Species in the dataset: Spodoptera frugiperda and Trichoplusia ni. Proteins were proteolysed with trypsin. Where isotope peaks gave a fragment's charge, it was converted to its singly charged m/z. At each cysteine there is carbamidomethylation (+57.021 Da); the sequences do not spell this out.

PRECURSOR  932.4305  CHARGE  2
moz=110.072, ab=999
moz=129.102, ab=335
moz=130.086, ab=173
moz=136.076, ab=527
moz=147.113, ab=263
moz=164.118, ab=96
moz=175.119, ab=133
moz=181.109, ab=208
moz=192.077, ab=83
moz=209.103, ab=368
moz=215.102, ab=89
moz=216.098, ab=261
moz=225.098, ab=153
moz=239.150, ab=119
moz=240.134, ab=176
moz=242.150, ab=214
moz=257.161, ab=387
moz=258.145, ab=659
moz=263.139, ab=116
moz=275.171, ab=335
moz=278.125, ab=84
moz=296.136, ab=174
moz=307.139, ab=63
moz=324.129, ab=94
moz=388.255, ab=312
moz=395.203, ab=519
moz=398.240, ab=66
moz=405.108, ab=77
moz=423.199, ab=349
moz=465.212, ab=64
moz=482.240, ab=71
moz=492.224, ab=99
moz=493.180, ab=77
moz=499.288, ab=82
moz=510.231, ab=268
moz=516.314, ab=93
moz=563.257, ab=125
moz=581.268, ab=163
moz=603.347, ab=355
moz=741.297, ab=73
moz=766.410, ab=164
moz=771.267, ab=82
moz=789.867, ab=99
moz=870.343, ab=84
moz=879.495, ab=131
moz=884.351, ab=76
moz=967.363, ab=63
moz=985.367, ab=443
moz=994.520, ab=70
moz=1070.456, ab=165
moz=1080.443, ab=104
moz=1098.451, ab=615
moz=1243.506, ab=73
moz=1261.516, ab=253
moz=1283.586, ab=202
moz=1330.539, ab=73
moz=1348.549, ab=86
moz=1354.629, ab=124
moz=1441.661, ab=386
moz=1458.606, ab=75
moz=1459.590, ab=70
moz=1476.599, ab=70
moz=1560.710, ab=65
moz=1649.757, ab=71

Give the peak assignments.
imm(H) = 110.07, y1-H2O = 129.10, y1-NH3 = 130.09, imm(Y) = 136.08, y1 = 147.11, int. AH-CO = 181.11, int. AH = 209.10, b2 = 215.10, int. SQ = 216.10, int. HS = 225.10, int. QI = 242.15, y2-H2O = 257.16, a3 = 258.15, y2 = 275.17, int. AHS-H2O = 278.13, int. AHS = 296.14, int. DAH = 324.13, y3 = 388.26, a4 = 395.20, int. CED = 405.11, b4 = 423.20, b5-H2O = 492.22, y4-NH3 = 499.29, b5 = 510.23, y4 = 516.31, b6-H2O = 563.26, b6 = 581.27, y5 = 603.35, b7 = 741.30, y6 = 766.41, y13++ = 789.87, b8 = 870.34, y7 = 879.50, b9-H2O = 967.36, b9 = 985.37, y8 = 994.52, a10 = 1070.46, b10-H2O = 1080.44, b10 = 1098.45, b11-H2O = 1243.51, b11 = 1261.52, y10 = 1283.59, b12-H2O = 1330.54, b12 = 1348.55, y11 = 1354.63, y12 = 1441.66, b13-H2O = 1458.61, b13-NH3 = 1459.59, b13 = 1476.60, y13-H2O = 1560.71, y14 = 1649.76

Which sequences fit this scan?
VDAHSACEDLYSQIQK
Reliability: near certain, 99%
Lower-ranked matches: none

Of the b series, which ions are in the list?
b2, b4, b5, b6, b7, b8, b9, b10, b11, b12 and b13.

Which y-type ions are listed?
y1, y2, y3, y4, y5, y6, y7, y8, y10, y11, y12, y13 and y14.